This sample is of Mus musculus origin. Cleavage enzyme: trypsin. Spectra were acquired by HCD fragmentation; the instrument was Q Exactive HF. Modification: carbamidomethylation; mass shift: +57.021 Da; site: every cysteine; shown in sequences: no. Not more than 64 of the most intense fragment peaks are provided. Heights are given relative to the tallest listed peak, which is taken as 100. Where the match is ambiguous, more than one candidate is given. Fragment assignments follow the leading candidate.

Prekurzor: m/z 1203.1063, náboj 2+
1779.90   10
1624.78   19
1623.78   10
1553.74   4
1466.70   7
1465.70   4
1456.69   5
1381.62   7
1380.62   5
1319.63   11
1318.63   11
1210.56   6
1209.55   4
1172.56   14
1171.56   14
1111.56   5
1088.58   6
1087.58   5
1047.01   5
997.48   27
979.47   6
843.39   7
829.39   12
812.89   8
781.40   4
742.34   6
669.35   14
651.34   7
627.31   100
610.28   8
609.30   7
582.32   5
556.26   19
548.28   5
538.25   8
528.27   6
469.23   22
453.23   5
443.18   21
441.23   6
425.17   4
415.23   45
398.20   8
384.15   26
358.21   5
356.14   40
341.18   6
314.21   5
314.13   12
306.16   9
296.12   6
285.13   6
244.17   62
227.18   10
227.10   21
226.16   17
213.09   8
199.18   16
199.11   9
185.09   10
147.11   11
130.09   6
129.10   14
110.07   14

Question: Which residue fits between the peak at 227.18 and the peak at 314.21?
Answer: Gap: 87.03 | Match: serine (S) | Residue mass: 87.03

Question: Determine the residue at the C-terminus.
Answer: Lysine, symbol K.

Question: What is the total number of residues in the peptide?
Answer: Its length is 23 residues.

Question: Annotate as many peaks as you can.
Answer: y1 +K at 147.11 | y2 +P at 244.17 | y3 +N at 358.21 | y4 +G at 415.23 | y6 +PD at 627.31 | y7 +D at 742.34 | y8 +T at 843.39 | y12 at 1171.56 | y13 +F at 1318.63 | y16 +PAH at 1623.78 | b2 +LI at 227.18 | b3 +S at 314.21 | b6 +PEE at 669.35 | b10 at 1087.58 | y1-H2O at 129.10 | y1-NH3 at 130.09 | y2-H2O at 226.16 | y3-NH3 at 341.18 | y4-NH3 at 398.20 | y6-H2O at 609.30 | y6-NH3 at 610.28 | b6-H2O at 651.34 | a2 at 199.18 | int SP at 185.09 | int PE-CO at 199.11 | int DP at 213.09 | int PE at 227.10 | int HF at 285.13 | int SPE-H2O at 296.12 | int PAH at 306.16 | int SPE at 314.13 | int PEE at 356.14 | int PDGN at 384.15 | int SPEE at 443.18 | int PAHF at 453.23 | int PEEL at 469.23 | imm(H) at 110.07 | b10 isotope at 1088.58 | y12 isotope at 1172.56 | y13 isotope at 1319.63 | y16 isotope at 1624.78

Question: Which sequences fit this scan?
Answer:
1. LISPEELPAHFGGTLTDPDGNPK (near certain)

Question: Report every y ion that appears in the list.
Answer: y1, y2, y3, y4, y6, y7, y8, y12, y13 and y16.

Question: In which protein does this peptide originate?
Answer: SEC14-like 3 (S. cerevisiae) (Sec14l3, Q5SQ27), residues 232 to 254.

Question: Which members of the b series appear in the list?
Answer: b2, b3, b6 and b10.

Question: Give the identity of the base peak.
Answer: Identity of m/z 627.31: y6 - the last 6 residues (PDGNPK), charge 1+.